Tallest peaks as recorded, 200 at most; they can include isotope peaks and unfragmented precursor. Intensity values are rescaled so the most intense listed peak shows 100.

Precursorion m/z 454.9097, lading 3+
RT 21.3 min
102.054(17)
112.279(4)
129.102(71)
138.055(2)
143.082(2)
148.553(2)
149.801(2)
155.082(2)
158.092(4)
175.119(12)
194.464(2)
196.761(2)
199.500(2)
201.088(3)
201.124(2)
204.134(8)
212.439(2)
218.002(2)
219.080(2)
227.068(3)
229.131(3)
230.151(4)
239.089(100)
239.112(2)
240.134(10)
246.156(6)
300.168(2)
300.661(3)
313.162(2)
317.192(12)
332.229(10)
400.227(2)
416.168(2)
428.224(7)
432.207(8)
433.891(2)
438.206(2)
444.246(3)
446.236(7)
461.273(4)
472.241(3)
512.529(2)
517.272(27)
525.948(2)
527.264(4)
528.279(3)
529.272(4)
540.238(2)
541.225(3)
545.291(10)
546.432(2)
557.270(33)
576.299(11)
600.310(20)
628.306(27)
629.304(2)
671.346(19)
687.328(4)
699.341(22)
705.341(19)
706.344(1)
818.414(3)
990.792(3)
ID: TKSDIIEDEKGK (99%)
Molecular formula: C57H99N15O23; Monoisotopic mass: 1361.7038 Da; Precursor error: +2.5 ppm; Matched intensity: 31%; Backbone bonds with an ion: 8 of 11; Protein match: 5'-nucleotidase (TPE_0395, S6A2R0); Order not fixed by the main ion series: T1-K2, S3-D4, G11-K12
Fragment annotation: 102.054: imm. E | 129.102: y1-H2O | 204.134: y2 | 230.151: b2 | 332.229: y3 | 432.207: b4 | 444.246: y4-NH3 | 461.273: y4 | 545.291: b5 | 576.299: y5 | 687.328: y6-H2O | 705.341: y6 | 706.344: y6 isotope | 818.414: y7
Further peaks fit a co-eluting peptide: RAEAEAAM(+15.99)AEAAR (3+), giving 175.119: y1 | 246.156: y2 | 317.192: y3 | 428.224: b4 | 446.236: y4 | 517.272: y5 | 557.270: b5 | 628.306: b6 | 699.341: b7

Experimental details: Experimental condition: organism: Treponema pedis; material: cell pellet. Proteins were subjected to digestion with trypsin. The mass spectrometer used for acquisition was Q Exactive.